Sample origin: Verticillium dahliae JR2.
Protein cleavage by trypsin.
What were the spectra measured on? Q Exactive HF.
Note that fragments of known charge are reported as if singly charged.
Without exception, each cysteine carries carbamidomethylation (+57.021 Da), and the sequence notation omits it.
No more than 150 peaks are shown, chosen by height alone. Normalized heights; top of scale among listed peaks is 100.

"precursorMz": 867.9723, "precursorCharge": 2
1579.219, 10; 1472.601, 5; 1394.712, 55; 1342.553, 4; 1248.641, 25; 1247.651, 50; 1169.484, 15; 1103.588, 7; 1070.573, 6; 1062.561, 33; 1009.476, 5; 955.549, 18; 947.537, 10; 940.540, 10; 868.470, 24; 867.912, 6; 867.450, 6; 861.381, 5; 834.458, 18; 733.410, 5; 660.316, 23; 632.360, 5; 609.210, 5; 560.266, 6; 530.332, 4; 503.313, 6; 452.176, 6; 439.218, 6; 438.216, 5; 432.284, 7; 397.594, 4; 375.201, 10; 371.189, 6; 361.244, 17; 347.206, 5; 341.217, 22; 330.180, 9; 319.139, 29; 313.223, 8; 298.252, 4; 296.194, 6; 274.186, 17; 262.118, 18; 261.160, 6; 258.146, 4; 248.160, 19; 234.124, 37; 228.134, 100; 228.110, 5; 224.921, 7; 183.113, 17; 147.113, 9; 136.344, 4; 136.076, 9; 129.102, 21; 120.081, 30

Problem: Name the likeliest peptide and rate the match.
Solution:
  AGVIFGQDLTTEAALTK - 90%

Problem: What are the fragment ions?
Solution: 228.13 b3 | 1394.71 y13 | 1247.65 y12 | 1062.56 y10 | 120.08 imm F | 341.22 b4 | 129.10 y1-H2O | 248.16 y2 | 834.46 y8 | 361.24 y3 | 947.54 y9 | 147.11 y1 | 313.22 a4 | 432.28 y4 | 1103.59 b11 | 261.16 int. IF | 503.31 y5 | 632.36 y6 | 733.41 y7

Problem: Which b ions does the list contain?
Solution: b3, b4 and b11.